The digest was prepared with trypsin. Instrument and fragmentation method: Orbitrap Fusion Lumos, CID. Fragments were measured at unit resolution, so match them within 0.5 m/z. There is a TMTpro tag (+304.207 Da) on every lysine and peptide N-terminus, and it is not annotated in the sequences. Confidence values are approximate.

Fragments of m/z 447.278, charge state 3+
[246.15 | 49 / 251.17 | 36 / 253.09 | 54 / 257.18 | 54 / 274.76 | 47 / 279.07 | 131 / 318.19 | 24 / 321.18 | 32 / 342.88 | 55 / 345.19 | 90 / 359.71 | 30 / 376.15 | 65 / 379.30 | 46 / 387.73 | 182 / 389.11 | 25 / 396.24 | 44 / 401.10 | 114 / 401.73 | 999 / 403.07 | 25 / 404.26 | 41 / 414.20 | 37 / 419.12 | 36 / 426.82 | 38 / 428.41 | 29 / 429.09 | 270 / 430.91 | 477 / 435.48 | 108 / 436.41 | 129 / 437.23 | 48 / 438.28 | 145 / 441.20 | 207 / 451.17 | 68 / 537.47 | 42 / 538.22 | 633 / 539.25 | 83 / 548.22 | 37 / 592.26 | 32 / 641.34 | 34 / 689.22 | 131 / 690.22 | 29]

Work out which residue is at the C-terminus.
Lysine, written K.

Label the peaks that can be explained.
451.17 y(1) +K
538.22 y(2) +S
376.15 b(1) +A
689.22 b(4) +AQN
345.19 b(4)(2+)
401.73 b(5)(2+) +I
438.28 y(5)-18(2+)
429.09 b(2)-18
436.41 b(6)-18(2+)
419.12 a(2)
441.20 parent-18(3+)
539.25 y(2) 13C
690.22 b(4) 13C

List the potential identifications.
AAQNISK (95%)

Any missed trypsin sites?
No.

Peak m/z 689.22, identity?
m/z 689.22, ion b(4), the first 4 residues (AAQN), charge 1+.